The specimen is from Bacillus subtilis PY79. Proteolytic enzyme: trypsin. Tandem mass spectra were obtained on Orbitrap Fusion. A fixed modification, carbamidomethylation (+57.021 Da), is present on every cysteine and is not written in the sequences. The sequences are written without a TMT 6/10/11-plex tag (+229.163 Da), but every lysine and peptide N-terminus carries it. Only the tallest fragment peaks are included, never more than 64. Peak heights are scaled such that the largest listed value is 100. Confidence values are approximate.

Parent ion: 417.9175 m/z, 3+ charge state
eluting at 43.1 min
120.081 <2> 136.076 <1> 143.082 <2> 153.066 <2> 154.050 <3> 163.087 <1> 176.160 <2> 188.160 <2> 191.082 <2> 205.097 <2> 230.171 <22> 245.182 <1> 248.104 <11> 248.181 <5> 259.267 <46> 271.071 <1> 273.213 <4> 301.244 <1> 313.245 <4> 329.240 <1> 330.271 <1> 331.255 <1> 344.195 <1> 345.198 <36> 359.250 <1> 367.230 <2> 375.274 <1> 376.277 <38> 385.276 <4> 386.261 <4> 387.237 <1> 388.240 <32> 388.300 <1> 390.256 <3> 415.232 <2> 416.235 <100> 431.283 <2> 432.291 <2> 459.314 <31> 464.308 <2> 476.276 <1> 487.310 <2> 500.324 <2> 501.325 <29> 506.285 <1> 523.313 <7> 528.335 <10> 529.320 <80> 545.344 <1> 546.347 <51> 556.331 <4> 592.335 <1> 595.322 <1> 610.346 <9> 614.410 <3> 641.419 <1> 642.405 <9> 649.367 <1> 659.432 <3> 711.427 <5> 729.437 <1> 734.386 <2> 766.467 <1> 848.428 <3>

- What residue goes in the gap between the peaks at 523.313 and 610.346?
  The difference is 87.033, which corresponds to serine (S), residue mass 87.032.

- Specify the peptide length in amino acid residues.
  7 residues.

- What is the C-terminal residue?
  K, lysine.

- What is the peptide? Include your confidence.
  DALLSM(ox)K, 0.99

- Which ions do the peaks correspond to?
    416.24 b2+
  529.32 b3+
  546.35 y3-CH4SO+
  376.28 y1+
  345.20 b1+
  388.24 a2+
  459.31 y2-CH4SO+
  501.33 a3+
  230.17 whole tag
  642.41 b4+
  610.35 y3+
  523.31 y2+
  711.43 b5-H2O+
  614.41 a4+
  659.43 y4-CH4SO+
  729.44 b5+
  592.34 y3-H2O+
  359.25 y1-NH3+
  506.29 y2-NH3+

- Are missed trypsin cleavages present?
  Missed cleavages: none.